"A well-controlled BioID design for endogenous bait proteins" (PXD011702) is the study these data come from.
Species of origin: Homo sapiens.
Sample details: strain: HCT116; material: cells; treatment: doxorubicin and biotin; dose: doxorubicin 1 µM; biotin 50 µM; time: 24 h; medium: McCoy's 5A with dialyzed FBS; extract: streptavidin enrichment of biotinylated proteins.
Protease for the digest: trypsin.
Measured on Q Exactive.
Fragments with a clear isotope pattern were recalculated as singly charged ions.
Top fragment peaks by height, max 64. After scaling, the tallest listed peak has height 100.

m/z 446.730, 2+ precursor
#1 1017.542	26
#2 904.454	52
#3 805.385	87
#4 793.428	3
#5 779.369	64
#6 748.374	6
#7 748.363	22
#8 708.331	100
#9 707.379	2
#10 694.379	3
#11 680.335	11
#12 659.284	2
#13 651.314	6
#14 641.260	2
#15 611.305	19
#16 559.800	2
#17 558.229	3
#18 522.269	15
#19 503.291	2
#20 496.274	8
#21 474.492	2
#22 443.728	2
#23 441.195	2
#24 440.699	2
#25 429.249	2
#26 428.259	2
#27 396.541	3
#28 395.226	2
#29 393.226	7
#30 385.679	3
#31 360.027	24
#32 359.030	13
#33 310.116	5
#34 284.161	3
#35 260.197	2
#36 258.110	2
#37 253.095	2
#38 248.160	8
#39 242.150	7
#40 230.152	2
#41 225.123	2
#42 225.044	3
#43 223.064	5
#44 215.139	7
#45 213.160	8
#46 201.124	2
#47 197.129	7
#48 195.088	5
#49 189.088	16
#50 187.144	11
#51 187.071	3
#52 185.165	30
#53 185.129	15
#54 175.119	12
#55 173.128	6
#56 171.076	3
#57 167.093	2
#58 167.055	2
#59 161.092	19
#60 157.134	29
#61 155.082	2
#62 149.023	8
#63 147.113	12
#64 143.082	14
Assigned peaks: 175.119 y1, 393.226 y3, 522.269 y4, 651.314 y5, 708.331 y6, 779.369 y7, 185.129 b2, 242.150 b3, 157.134 a2, 258.110 internal AGE
Putative IDs:
1. LAGEEAFR (near certain, 99%)
Modifications: none
Monoisotopic mass: 891.4450 Da
Matched intensity: 34%
Backbone bonds with an ion: 6 of 7
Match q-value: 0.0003
From protein: Zinc finger protein 185 (ZNF185, O15231)
Residues: 325-332
Specificity: one end was not made by the enzyme